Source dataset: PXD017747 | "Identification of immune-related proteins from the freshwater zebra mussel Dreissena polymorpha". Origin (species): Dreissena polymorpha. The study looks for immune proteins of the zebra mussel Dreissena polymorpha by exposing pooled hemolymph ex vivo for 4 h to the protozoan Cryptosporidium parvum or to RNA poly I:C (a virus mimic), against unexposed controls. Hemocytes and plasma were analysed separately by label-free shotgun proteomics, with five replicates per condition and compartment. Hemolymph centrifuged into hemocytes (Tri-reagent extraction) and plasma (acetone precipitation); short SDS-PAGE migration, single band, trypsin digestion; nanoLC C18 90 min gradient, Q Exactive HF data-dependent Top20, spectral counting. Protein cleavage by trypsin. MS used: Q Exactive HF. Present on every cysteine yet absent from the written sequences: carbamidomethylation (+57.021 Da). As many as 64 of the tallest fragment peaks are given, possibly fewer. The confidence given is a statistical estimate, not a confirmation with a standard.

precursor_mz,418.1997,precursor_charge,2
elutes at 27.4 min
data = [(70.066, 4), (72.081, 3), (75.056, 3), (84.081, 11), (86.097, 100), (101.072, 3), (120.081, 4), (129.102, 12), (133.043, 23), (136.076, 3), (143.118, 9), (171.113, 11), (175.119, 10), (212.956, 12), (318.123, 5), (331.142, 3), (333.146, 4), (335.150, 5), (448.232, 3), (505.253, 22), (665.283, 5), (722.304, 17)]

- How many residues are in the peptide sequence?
  Its length is 7 residues.

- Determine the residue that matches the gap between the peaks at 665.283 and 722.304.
  The gap equals 57.021 and corresponds to glycine (G), which has a residue mass of 57.021.

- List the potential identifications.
  LGCGLCR [almost certain, 99%]

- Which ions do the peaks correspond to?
  86.10 -> imm. L/I | 133.04 -> imm. C(cam) | 505.25 -> y4 | 722.30 -> y6 | 171.11 -> b2 | 175.12 -> y1 | 143.12 -> a2 | 665.28 -> y5 | 335.15 -> y2 | 318.12 -> y2-NH3 | 333.15 -> y5 2+ | 448.23 -> y3 | 331.14 -> b3

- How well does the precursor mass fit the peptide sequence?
  We calculate m/z 418.1993, so the error is +1.0 ppm.

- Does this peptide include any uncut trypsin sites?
  None present.